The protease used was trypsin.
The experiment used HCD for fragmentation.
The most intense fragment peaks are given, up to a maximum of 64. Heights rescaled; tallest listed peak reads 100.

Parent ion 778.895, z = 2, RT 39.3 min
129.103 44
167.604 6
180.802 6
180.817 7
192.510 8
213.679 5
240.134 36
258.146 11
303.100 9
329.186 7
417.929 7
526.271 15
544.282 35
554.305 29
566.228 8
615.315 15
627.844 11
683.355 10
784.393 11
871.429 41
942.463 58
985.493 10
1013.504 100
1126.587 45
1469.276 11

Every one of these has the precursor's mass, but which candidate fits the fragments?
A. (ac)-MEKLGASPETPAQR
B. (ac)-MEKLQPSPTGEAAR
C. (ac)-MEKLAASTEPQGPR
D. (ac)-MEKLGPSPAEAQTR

Final answer: C, (ac)-MEKLAASTEPQGPR. Number of matched b and y ions: 5 for A, 5 for B, 11 for C and 5 for D.

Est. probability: 99%
Peak assignments:
| m/z | ion |
|---|---|
| 1013.504 | y10 |
| 942.463 | y9 |
| 1126.587 | y11 |
| 871.429 | y8 |
| 240.134 | EK-H2O internal |
| 544.282 | b4 |
| 554.305 | y5 |
| 526.271 | b4-H2O |
| 615.315 | b5 |
| 784.393 | y7 |
| 627.844 | y12++ |
| 258.146 | EK internal |
| 683.355 | y6 |
| 303.100 | b2 |